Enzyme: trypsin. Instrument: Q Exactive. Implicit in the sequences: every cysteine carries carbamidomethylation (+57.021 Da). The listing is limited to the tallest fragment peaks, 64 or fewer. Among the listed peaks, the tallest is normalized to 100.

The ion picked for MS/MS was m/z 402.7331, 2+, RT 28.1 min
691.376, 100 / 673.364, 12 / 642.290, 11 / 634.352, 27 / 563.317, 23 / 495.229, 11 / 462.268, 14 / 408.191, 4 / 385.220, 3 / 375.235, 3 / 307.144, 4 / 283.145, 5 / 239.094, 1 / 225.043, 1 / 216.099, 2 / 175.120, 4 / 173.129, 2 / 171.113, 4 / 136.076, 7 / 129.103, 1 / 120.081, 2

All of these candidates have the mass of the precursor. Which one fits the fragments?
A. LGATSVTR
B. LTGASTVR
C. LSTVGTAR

LGATSVTR, candidate A. Matched b and y fragment ions: 7 for A, 4 for B and 2 for C.

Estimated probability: 0.99
Marked peaks: y7 = 691.38; y6 = 634.35; y5 = 563.32; y4 = 462.27; y7-H2O = 673.36; b2 = 171.11; y1 = 175.12; y3 = 375.24